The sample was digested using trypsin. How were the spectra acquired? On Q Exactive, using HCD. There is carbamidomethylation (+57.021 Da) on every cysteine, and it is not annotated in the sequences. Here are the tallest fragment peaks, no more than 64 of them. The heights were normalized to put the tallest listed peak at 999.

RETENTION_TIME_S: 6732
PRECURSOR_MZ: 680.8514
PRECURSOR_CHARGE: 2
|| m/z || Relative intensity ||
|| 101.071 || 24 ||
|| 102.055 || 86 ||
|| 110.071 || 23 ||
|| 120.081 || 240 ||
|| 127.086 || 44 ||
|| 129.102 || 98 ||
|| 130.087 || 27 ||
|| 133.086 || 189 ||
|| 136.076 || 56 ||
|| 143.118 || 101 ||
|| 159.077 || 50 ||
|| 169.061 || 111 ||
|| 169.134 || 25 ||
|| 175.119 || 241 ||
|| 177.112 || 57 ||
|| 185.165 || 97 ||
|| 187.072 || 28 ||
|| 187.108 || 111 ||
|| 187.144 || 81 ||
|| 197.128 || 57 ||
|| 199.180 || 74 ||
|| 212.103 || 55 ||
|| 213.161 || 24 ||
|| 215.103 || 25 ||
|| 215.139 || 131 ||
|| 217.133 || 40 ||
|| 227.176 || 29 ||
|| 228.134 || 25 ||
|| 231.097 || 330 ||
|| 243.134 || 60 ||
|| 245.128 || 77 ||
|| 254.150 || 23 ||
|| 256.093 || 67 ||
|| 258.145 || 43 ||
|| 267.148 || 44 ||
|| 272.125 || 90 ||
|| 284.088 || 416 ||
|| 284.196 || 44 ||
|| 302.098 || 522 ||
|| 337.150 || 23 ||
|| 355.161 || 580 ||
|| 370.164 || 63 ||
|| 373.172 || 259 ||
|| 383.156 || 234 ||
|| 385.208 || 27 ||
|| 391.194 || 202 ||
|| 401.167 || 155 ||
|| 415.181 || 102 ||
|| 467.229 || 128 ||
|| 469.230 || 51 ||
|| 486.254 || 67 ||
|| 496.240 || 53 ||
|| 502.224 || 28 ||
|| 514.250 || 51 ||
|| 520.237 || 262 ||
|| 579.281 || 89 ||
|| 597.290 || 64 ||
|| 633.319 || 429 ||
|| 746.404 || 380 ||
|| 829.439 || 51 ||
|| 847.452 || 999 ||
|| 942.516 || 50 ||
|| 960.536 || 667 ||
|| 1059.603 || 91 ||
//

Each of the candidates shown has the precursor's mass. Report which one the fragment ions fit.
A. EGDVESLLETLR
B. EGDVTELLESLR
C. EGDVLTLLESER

Answer: C
Compare the matched b and y ions: 6 for A, 7 for B and 12 for C.

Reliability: high, 99%
Ions assigned: 102.055 a1, 159.077 a2, 169.061 b2-H2O, 175.119 y1, 185.165 internal-VL-CO, 187.072 b2, 187.108 internal-DV-CO, 187.144 internal-LT-CO, 197.128 internal-LT-H2O, 199.180 internal-LL-CO, 213.161 internal-VL, 215.103 internal-DV, 215.139 internal-LT, 227.176 internal-LL, 243.134 internal-LE, 272.125 internal-GDV, 284.088 b3-H2O, 302.098 b3, 373.172 a4, 383.156 b4-H2O, 385.208 internal-GDVL, 391.194 y3, 401.167 b4, 486.254 a5, 496.240 b5-H2O, 502.224 y4-H2O, 514.250 b5, 520.237 y4, 597.290 b6-H2O, 633.319 y5, 746.404 y6, 829.439 y7-H2O, 847.452 y7, 960.536 y8, 1059.603 y9